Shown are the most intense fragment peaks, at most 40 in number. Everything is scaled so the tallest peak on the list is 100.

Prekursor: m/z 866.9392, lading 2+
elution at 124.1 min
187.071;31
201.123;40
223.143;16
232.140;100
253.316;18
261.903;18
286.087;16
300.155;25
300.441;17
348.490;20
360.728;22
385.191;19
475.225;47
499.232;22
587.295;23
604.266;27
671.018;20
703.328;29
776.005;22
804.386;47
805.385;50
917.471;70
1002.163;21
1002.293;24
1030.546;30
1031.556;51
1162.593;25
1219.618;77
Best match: GELSQGMILTVEGADGR - probable
Backbone bonds with an ion: 9 of 16
From protein: Methionine--tRNA ligase (metG, P59077)
Location: 670-686
Taxon: Chlorobaculum tepidum
Precursor neutral mass: 1731.864 Da
Order not fixed by the main ion series: G1-E2, S4-M7, G13-D15, G16-R17
Marked peaks:
y2 232.14
y5 475.23
y6 604.27
y7 703.33
y8 804.39
y9 917.47
y10 1030.55
b2 187.07
b3 300.16
internal LS 201.12

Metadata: The biological source of the sample is Chlorobaculum tepidum TLS. Experimental condition: material: whole cell lysate; time: 20 hours post incubation. Proteins were cut into peptides with trypsin. Fragment ions were generated by HCD.